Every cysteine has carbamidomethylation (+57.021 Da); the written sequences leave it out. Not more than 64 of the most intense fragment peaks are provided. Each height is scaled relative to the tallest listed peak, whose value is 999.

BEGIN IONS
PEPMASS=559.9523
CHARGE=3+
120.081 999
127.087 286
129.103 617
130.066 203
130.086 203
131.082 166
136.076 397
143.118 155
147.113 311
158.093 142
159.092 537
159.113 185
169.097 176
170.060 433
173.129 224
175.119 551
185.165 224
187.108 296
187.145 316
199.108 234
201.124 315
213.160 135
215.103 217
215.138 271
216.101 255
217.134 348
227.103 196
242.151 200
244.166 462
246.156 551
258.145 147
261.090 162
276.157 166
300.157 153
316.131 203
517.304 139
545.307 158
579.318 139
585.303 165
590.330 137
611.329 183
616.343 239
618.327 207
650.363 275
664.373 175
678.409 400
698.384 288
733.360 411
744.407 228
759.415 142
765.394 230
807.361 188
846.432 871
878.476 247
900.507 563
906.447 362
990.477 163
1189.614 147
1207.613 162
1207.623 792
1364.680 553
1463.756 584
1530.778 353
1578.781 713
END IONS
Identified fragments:
120.081 → imm F
129.103 → y1-18
130.086 → y1-17
147.113 → y1
187.108 → a2
215.103 → b2
242.151 → internal-AAV
258.145 → y2-18
276.157 → y2
300.157 → internal-AVE
517.304 → y5
664.373 → y6
1364.680 → y12
1463.756 → y13
1578.781 → y14
Peptide matches:
#1 VDVSDRDQVFAAVEK: 0.99
Mods: none | Chemical formula: C72H116N20O26 | Theoretical neutral mass: 1676.8370 Da | Backbone bonds with an ion: 7 of 14 | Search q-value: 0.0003 | Measured neutral mass: 1676.835 Da | Residues the ladder does not order: S4-V9, A11-V13

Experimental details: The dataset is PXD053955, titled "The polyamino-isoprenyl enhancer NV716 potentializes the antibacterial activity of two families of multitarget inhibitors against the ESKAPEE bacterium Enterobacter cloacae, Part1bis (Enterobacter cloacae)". organism=Enterobacter cloacae. Cells treated overnight with probe plus NV716 were bead-lysed, clicked to desthiobiotin-PEG3-azide and enriched on streptavidin. Proteins ran briefly into a NuPAGE gel and were trypsin digested. LC-MS/MS ran on a Q Exactive Plus with HCD, label-free quantification. The sample: strain: ATCC 23355; material: cell lysate; extract: streptavidin enrichment of click-labelled proteins. Proteins were digested with trypsin. The measurements were made on Q Exactive Plus. Fragment m/z values are singly charged equivalents where a charge could be assigned, and as recorded otherwise.